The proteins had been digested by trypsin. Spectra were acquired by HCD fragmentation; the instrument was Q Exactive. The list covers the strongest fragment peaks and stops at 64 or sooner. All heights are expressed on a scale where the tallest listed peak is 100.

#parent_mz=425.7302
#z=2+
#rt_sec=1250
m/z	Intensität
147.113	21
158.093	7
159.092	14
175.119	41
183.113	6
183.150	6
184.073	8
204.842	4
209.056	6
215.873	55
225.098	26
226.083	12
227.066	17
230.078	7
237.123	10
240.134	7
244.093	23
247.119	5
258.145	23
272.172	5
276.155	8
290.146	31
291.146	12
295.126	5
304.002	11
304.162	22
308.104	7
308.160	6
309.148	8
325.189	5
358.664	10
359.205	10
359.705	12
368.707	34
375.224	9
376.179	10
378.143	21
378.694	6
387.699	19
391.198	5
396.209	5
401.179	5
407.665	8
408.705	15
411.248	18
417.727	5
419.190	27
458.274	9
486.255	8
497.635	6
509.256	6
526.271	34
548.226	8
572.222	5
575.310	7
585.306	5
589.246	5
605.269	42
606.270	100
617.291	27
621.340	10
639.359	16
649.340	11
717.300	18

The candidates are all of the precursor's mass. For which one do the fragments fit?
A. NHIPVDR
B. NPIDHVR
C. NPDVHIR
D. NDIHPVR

NPIDHVR (B). b and y ions that find a matching peak: 3 for A, 6 for B, 3 for C and 3 for D.

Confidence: 0.98
Marked peaks:
* 158.093 = y_1-NH3
* 175.119 = y_1
* 308.160 = b_3-NH3
* 325.189 = b_3
* 359.705 = y_6-H2O++
* 368.707 = y_6++
* 411.248 = y_3
* 509.256 = y_4-NH3
* 526.271 = y_4
* 621.340 = y_5-H2O
* 639.359 = y_5